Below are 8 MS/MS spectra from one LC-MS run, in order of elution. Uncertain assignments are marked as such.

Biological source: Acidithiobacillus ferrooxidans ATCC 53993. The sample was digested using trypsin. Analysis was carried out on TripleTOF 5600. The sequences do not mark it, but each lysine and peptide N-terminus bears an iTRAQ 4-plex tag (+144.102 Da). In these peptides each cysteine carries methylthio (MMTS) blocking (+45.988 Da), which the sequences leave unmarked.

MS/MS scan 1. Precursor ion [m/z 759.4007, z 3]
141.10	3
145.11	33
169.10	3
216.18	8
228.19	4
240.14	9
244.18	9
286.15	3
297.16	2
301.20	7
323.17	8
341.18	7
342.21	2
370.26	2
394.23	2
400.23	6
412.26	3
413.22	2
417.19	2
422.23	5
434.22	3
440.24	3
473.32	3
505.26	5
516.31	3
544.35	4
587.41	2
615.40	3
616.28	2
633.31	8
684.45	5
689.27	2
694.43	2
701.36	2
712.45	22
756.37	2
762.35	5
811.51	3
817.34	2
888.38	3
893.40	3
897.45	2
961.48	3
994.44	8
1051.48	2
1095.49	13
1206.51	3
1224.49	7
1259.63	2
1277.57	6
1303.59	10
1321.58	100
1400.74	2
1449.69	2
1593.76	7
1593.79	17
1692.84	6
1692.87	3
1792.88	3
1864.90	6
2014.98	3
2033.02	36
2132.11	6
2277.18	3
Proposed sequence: VPAATVKPETTMEQAMQR
Certainty: 0.99
Molecular formula: C91[13C]6H166N26[15N]2O30S2
Calculated monoisotopic mass: 2275.1908 Da
Intensity explained: 69%
Protein's organism: Acidithiobacillus ferrooxidans
Residues the ladder does not order: P2-A3, P8-E9, M16-R18
What each peak is:
141.10	3	internal PA-CO
145.11	33	whole tag
169.10	3	internal PA
216.18	8	a1
228.19	4	unassigned
240.14	9	internal PAA
244.18	9	b1
286.15	3	y2-NH3
297.16	2	unassigned
301.20	7	unassigned
323.17	8	unassigned
341.18	7	internal PAAT
342.21	2	unassigned
370.26	2	unassigned
394.23	2	unassigned
400.23	6	unassigned
412.26	3	b3
413.22	2	unassigned
417.19	2	y3-NH3
422.23	5	unassigned
434.22	3	y3
440.24	3	unassigned
473.32	3	internal TVK
505.26	5	y4
516.31	3	unassigned
544.35	4	internal ATVK
587.41	2	unassigned
615.40	3	unassigned
616.28	2	y5-NH3
633.31	8	y5
684.45	5	unassigned
689.27	2	unassigned
694.43	2	unassigned
701.36	2	unassigned
712.45	22	unassigned
756.37	2	unassigned
762.35	5	y6
811.51	3	unassigned
817.34	2	unassigned
888.38	3	unassigned
893.40	3	y7
897.45	2	y14 2+
961.48	3	unassigned
994.44	8	y8
1051.48	2	unassigned
1095.49	13	y9
1206.51	3	y10-H2O
1224.49	7	unassigned
1259.63	2	unassigned
1277.57	6	unassigned
1303.59	10	y11-H2O
1321.58	100	y11
1400.74	2	unassigned
1449.69	2	unassigned
1593.76	7	unassigned
1593.79	17	y12
1692.84	6	y13
1692.87	3	unassigned
1792.88	3	unassigned
1864.90	6	y15
2014.98	3	y17-H2O
2033.02	36	y17
2132.11	6	unassigned
2277.18	3	unassigned

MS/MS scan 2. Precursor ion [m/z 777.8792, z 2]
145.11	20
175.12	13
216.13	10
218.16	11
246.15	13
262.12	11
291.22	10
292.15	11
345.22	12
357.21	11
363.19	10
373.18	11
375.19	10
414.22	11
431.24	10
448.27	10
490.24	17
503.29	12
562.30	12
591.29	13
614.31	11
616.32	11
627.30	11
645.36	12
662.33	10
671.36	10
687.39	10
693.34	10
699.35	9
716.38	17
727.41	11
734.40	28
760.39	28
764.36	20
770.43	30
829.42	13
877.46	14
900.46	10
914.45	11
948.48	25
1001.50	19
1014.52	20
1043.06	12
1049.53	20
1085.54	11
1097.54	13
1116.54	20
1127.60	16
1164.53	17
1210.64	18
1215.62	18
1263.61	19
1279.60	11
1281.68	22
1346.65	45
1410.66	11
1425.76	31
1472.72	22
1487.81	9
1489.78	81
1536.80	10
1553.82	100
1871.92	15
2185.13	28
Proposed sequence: M[+15.9949]VDTALAMMGQAR
Certainty: 0.70
Also possible: MVDTALAM[+15.9949]MGQAR (0.10); MVDTALAMM[+15.9949]GQAR (0.10)
What each peak is for the leading candidate:
145.11	20	unassigned
175.12	13	y1
216.13	10	unassigned
218.16	11	unassigned
246.15	13	y2
262.12	11	unassigned
291.22	10	unassigned
292.15	11	unassigned
345.22	12	unassigned
357.21	11	unassigned
363.19	10	unassigned
373.18	11	unassigned
375.19	10	unassigned
414.22	11	unassigned
431.24	10	y4
448.27	10	unassigned
490.24	17	unassigned
503.29	12	unassigned
562.30	12	unassigned
591.29	13	unassigned
614.31	11	unassigned
616.32	11	unassigned
627.30	11	unassigned
645.36	12	unassigned
662.33	10	unassigned
671.36	10	unassigned
687.39	10	unassigned
693.34	10	unassigned
699.35	9	unassigned
716.38	17	unassigned
727.41	11	b6-CH4SO
734.40	28	unassigned
760.39	28	unassigned
764.36	20	y7
770.43	30	unassigned
829.42	13	unassigned
877.46	14	unassigned
900.46	10	unassigned
914.45	11	unassigned
948.48	25	y9
1001.50	19	unassigned
1014.52	20	unassigned
1043.06	12	unassigned
1049.53	20	y10
1085.54	11	unassigned
1097.54	13	unassigned
1116.54	20	unassigned
1127.60	16	unassigned
1164.53	17	y11
1210.64	18	unassigned
1215.62	18	unassigned
1263.61	19	y12
1279.60	11	unassigned
1281.68	22	unassigned
1346.65	45	unassigned
1410.66	11	unassigned
1425.76	31	unassigned
1472.72	22	unassigned
1487.81	9	unassigned
1489.78	81	unassigned
1536.80	10	unassigned
1553.82	100	unassigned
1871.92	15	unassigned
2185.13	28	unassigned

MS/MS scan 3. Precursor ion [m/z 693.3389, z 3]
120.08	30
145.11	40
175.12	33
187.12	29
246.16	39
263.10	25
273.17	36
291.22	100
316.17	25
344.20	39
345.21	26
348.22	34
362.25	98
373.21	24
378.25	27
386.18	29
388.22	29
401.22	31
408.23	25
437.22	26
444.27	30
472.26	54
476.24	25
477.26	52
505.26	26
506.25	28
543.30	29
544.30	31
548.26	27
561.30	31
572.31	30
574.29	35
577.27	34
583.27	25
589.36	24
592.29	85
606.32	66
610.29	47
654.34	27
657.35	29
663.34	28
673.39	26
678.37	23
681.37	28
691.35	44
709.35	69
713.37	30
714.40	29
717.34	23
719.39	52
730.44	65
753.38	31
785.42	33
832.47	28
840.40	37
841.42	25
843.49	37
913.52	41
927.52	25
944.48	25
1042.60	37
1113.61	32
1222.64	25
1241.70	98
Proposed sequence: SGFSSVMM[+15.9949]DGSLLEDAK
Certainty: 0.90
Molecular formula: C82[13C]6H144N20[15N]2O31S2
Calculated monoisotopic mass: 2076.9951 Da
Intensity explained: 33%
Residues the ladder does not order: S1-F3, M8-S11, E14-D15
What each peak is:
120.08	30	imm. F
145.11	40	whole tag
175.12	33	unassigned
187.12	29	unassigned
246.16	39	unassigned
263.10	25	unassigned
273.17	36	unassigned
291.22	100	y1
316.17	25	unassigned
344.20	39	unassigned
345.21	26	unassigned
348.22	34	unassigned
362.25	98	y2
373.21	24	unassigned
378.25	27	unassigned
386.18	29	unassigned
388.22	29	unassigned
401.22	31	unassigned
408.23	25	a3
437.22	26	unassigned
444.27	30	unassigned
472.26	54	unassigned
476.24	25	unassigned
477.26	52	unassigned
505.26	26	b4-H2O
506.25	28	unassigned
543.30	29	unassigned
544.30	31	unassigned
548.26	27	y14 3+
561.30	31	unassigned
572.31	30	unassigned
574.29	35	unassigned
577.27	34	unassigned
583.27	25	unassigned
589.36	24	unassigned
592.29	85	b5-H2O
606.32	66	y4
610.29	47	b5
654.34	27	unassigned
657.35	29	unassigned
663.34	28	unassigned
673.39	26	unassigned
678.37	23	unassigned
681.37	28	unassigned
691.35	44	b6-H2O
709.35	69	b6
713.37	30	unassigned
714.40	29	unassigned
717.34	23	unassigned
719.39	52	y5
730.44	65	unassigned
753.38	31	unassigned
785.42	33	unassigned
832.47	28	y6
840.40	37	b7
841.42	25	unassigned
843.49	37	unassigned
913.52	41	unassigned
927.52	25	unassigned
944.48	25	unassigned
1042.60	37	unassigned
1113.61	32	unassigned
1222.64	25	unassigned
1241.70	98	unassigned

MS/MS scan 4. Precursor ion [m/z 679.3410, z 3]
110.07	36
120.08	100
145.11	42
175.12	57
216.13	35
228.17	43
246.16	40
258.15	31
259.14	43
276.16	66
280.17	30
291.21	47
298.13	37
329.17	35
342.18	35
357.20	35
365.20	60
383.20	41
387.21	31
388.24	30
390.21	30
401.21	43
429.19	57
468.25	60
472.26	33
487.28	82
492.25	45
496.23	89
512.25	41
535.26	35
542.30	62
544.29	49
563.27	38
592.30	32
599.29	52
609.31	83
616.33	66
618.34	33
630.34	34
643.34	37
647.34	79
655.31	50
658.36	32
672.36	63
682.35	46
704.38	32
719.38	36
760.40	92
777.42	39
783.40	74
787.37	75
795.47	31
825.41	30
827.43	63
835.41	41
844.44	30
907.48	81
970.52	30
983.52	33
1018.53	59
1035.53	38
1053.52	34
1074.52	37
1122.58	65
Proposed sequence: M[+15.9949]HIGTTLSQFIIEETR
Certainty: 0.90
Molecular formula: C86[13C]3H146N23[15N]O28S
Calculated monoisotopic mass: 2035.0530 Da
Intensity explained: 30%
Protein's organism: Acidithiobacillus ferrooxidans
Residues the ladder does not order: M1-I3, F10-I11, I12-T15
What each peak is:
110.07	36	imm. H
120.08	100	imm. F
145.11	42	whole tag
175.12	57	y1
216.13	35	unassigned
228.17	43	unassigned
246.16	40	unassigned
258.15	31	unassigned
259.14	43	y2-NH3
276.16	66	unassigned
280.17	30	unassigned
291.21	47	unassigned
298.13	37	unassigned
329.17	35	unassigned
342.18	35	unassigned
357.20	35	unassigned
365.20	60	unassigned
383.20	41	unassigned
387.21	31	unassigned
388.24	30	unassigned
390.21	30	unassigned
401.21	43	b6 2+
429.19	57	unassigned
468.25	60	unassigned
472.26	33	unassigned
487.28	82	unassigned
492.25	45	unassigned
496.23	89	unassigned
512.25	41	unassigned
535.26	35	unassigned
542.30	62	b3
544.29	49	unassigned
563.27	38	unassigned
592.30	32	unassigned
599.29	52	unassigned
609.31	83	unassigned
616.33	66	unassigned
618.34	33	y10 2+
630.34	34	unassigned
643.34	37	unassigned
647.34	79	y5
655.31	50	unassigned
658.36	32	unassigned
672.36	63	unassigned
682.35	46	b5-H2O
704.38	32	unassigned
719.38	36	y12 2+
760.40	92	unassigned
777.42	39	unassigned
783.40	74	b6-H2O
787.37	75	unassigned
795.47	31	unassigned
825.41	30	unassigned
827.43	63	unassigned
835.41	41	unassigned
844.44	30	unassigned
907.48	81	y7
970.52	30	unassigned
983.52	33	b8-H2O
1018.53	59	y8-NH3
1035.53	38	y8
1053.52	34	unassigned
1074.52	37	unassigned
1122.58	65	y9

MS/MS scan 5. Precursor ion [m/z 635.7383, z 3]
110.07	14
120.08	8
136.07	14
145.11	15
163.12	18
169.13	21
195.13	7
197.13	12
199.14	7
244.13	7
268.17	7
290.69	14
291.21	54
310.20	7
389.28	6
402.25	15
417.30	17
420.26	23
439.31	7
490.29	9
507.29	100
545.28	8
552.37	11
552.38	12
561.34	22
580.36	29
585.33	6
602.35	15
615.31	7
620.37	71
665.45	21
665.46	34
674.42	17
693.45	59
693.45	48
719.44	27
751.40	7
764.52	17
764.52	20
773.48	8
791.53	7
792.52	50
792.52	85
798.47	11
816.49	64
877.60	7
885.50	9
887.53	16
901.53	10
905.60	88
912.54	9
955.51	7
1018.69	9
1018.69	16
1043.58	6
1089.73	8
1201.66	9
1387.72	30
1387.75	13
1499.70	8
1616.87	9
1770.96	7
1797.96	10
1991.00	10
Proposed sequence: KYLVLLAPVISEK
Certainty: 0.99
Molecular formula: C83[13C]9H157N18[15N]3O21
Calculated monoisotopic mass: 1904.2076 Da
Intensity explained: 60%
Protein's organism: Acidithiobacillus ferrooxidans
Residues the ladder does not order: none
What each peak is:
110.07	14	unassigned
120.08	8	unassigned
136.07	14	imm. Y
145.11	15	whole tag
163.12	18	unassigned
169.13	21	unassigned
195.13	7	unassigned
197.13	12	internal PV
199.14	7	unassigned
244.13	7	unassigned
268.17	7	unassigned
290.69	14	b2 2+
291.21	54	y1
310.20	7	unassigned
389.28	6	unassigned
402.25	15	y2-H2O
417.30	17	b1
420.26	23	y2
439.31	7	unassigned
490.29	9	unassigned
507.29	100	y3
545.28	8	unassigned
552.37	11	unassigned
552.38	12	a2
561.34	22	unassigned
580.36	29	b2
585.33	6	unassigned
602.35	15	unassigned
615.31	7	unassigned
620.37	71	y4
665.45	21	unassigned
665.46	34	a3
674.42	17	unassigned
693.45	59	unassigned
693.45	48	b3
719.44	27	y5
751.40	7	unassigned
764.52	17	unassigned
764.52	20	a4
773.48	8	unassigned
791.53	7	unassigned
792.52	50	unassigned
792.52	85	b4
798.47	11	y6-H2O
816.49	64	y6
877.60	7	a5
885.50	9	unassigned
887.53	16	y7
901.53	10	unassigned
905.60	88	b5
912.54	9	unassigned
955.51	7	unassigned
1018.69	9	b6
1018.69	16	unassigned
1043.58	6	unassigned
1089.73	8	b7
1201.66	9	unassigned
1387.72	30	unassigned
1387.75	13	unassigned
1499.70	8	unassigned
1616.87	9	unassigned
1770.96	7	unassigned
1797.96	10	unassigned
1991.00	10	unassigned

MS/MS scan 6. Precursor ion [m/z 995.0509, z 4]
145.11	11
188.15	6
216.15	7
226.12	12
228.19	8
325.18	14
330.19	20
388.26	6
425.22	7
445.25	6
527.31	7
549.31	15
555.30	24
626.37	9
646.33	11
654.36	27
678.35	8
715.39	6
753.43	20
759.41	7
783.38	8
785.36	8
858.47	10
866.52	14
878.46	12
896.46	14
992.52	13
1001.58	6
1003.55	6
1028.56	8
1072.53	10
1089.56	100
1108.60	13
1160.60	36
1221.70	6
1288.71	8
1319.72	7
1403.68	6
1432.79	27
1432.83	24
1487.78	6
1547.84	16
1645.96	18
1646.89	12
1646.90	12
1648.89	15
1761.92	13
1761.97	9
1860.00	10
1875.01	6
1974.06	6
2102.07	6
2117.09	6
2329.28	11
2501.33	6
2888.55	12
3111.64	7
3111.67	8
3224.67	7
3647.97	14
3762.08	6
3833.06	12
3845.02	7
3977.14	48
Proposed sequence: ANPQVVLHSNKGDIVIELDVDKAPNTVENFLR
Certainty: 0.99
Molecular formula: C168[13C]9H290N47[15N]3O53
Calculated monoisotopic mass: 3976.1747 Da
Intensity explained: 69%
Protein's organism: Acidithiobacillus ferrooxidans
Residues the ladder does not order: P3-Q4, S9-K11, G12-D13, V15-E17, T26-V27, N29-R32
What each peak is:
145.11	11	whole tag
188.15	6	a1
216.15	7	b1
226.12	12	internal PQ
228.19	8	unassigned
325.18	14	internal PQV
330.19	20	b2
388.26	6	unassigned
425.22	7	unassigned
445.25	6	internal KGD
527.31	7	a4
549.31	15	y4
555.30	24	b4
626.37	9	unassigned
646.33	11	unassigned
654.36	27	b5
678.35	8	y5
715.39	6	unassigned
753.43	20	b6
759.41	7	y6-H2O
783.38	8	unassigned
785.36	8	unassigned
858.47	10	unassigned
866.52	14	b7
878.46	12	y7
896.46	14	unassigned
992.52	13	y8
1001.58	6	unassigned
1003.55	6	unassigned
1028.56	8	unassigned
1072.53	10	y9-NH3
1089.56	100	y9
1108.60	13	y18 2+
1160.60	36	y10
1221.70	6	unassigned
1288.71	8	unassigned
1319.72	7	unassigned
1403.68	6	unassigned
1432.79	27	y11
1432.83	24	unassigned
1487.78	6	y24 2+
1547.84	16	y12
1645.96	18	unassigned
1646.89	12	unassigned
1646.90	12	y13
1648.89	15	b13
1761.92	13	y14
1761.97	9	b14
1860.00	10	unassigned
1875.01	6	y15
1974.06	6	unassigned
2102.07	6	unassigned
2117.09	6	unassigned
2329.28	11	y19
2501.33	6	y21
2888.55	12	unassigned
3111.64	7	unassigned
3111.67	8	y25
3224.67	7	unassigned
3647.97	14	y30
3762.08	6	y31
3833.06	12	unassigned
3845.02	7	unassigned
3977.14	48	parent

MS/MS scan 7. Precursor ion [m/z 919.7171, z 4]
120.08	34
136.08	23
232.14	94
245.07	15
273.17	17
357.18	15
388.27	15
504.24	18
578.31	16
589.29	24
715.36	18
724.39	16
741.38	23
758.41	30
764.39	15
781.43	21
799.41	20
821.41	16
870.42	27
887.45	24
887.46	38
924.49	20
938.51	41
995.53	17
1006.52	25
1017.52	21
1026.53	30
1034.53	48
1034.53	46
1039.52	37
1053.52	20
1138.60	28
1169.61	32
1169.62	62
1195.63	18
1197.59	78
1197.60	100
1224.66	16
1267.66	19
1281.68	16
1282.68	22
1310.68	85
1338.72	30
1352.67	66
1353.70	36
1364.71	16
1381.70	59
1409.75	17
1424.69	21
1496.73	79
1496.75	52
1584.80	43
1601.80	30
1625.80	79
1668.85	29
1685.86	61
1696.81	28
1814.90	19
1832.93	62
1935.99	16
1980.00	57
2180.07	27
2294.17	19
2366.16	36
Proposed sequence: QLTRDEFYIADEAFFTGTAAEVTPIREIDGR
Certainty: 0.90
Molecular formula: C161[13C]3H251N42[15N]O53
Calculated monoisotopic mass: 3674.8338 Da
Intensity explained: 61%
Protein's organism: Acidithiobacillus ferrooxidans
Residues the ladder does not order: L2-E6, G17-R26, E27-D29, G30-R31
What each peak is:
120.08	34	unassigned
136.08	23	imm. Y
232.14	94	y2
245.07	15	internal DE
273.17	17	b1
357.18	15	unassigned
388.27	15	unassigned
504.24	18	unassigned
578.31	16	unassigned
589.29	24	y5
715.36	18	unassigned
724.39	16	internal PIREID
741.38	23	unassigned
758.41	30	unassigned
764.39	15	unassigned
781.43	21	unassigned
799.41	20	unassigned
821.41	16	unassigned
870.42	27	b6-NH3
887.45	24	unassigned
887.46	38	b6
924.49	20	unassigned
938.51	41	y8-NH3
995.53	17	unassigned
1006.52	25	unassigned
1017.52	21	b7-NH3
1026.53	30	unassigned
1034.53	48	unassigned
1034.53	46	b7
1039.52	37	unassigned
1053.52	20	unassigned
1138.60	28	y10-NH3
1169.61	32	a8
1169.62	62	unassigned
1195.63	18	unassigned
1197.59	78	unassigned
1197.60	100	b8
1224.66	16	unassigned
1267.66	19	y11-NH3
1281.68	16	unassigned
1282.68	22	a9
1310.68	85	b9
1338.72	30	y12-NH3
1352.67	66	b23-NH3 2+
1353.70	36	unassigned
1364.71	16	b10-NH3
1381.70	59	b10
1409.75	17	y13-NH3
1424.69	21	unassigned
1496.73	79	unassigned
1496.75	52	b11
1584.80	43	y15
1601.80	30	unassigned
1625.80	79	b12
1668.85	29	y16-NH3
1685.86	61	y16
1696.81	28	b13
1814.90	19	y17-H2O
1832.93	62	y17
1935.99	16	unassigned
1980.00	57	y18
2180.07	27	y20
2294.17	19	unassigned
2366.16	36	y22

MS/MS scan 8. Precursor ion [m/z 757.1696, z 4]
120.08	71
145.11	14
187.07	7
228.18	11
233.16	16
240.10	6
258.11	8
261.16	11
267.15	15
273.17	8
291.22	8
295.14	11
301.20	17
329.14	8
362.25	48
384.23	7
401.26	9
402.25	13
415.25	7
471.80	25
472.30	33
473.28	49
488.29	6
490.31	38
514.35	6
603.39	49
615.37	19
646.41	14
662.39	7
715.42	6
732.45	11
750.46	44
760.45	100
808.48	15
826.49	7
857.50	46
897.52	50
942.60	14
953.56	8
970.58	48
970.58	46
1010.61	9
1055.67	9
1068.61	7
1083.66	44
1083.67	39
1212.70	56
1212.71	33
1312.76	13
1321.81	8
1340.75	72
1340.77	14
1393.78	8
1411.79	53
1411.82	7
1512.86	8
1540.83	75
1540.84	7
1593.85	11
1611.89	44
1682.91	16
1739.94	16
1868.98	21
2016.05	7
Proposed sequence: QTKNPLLEQAEAAGEFIFFIQKA
Certainty: 0.99
Molecular formula: C132[13C]9H221N32[15N]3O38
Calculated monoisotopic mass: 3024.6650 Da
Intensity explained: 64%
Protein's organism: Acidithiobacillus ferrooxidans
Residues the ladder does not order: T2-K3, K22-A23
What each peak is:
120.08	71	imm. F
145.11	14	whole tag
187.07	7	internal GE
228.18	11	unassigned
233.16	16	internal FI-CO
240.10	6	unassigned
258.11	8	internal EQ
261.16	11	internal FI
267.15	15	internal FF-CO
273.17	8	b1
291.22	8	unassigned
295.14	11	internal FF
301.20	17	unassigned
329.14	8	internal EQA
362.25	48	y2
384.23	7	unassigned
401.26	9	internal QK
402.25	13	unassigned
415.25	7	unassigned
471.80	25	unassigned
472.30	33	y3-H2O
473.28	49	y3-NH3
488.29	6	internal TKN
490.31	38	y3
514.35	6	internal IQK
603.39	49	y4
615.37	19	unassigned
646.41	14	b3
662.39	7	unassigned
715.42	6	unassigned
732.45	11	a4
750.46	44	y5
760.45	100	b4
808.48	15	unassigned
826.49	7	unassigned
857.50	46	b5
897.52	50	y6
942.60	14	a6
953.56	8	b6-NH3
970.58	48	unassigned
970.58	46	b6
1010.61	9	y7
1055.67	9	unassigned
1068.61	7	unassigned
1083.66	44	unassigned
1083.67	39	b7
1212.70	56	unassigned
1212.71	33	b8
1312.76	13	unassigned
1321.81	8	unassigned
1340.75	72	unassigned
1340.77	14	b9
1393.78	8	b10-H2O
1411.79	53	unassigned
1411.82	7	b10
1512.86	8	unassigned
1540.83	75	unassigned
1540.84	7	b11
1593.85	11	b12-H2O
1611.89	44	b12
1682.91	16	b13
1739.94	16	b14
1868.98	21	b15
2016.05	7	b16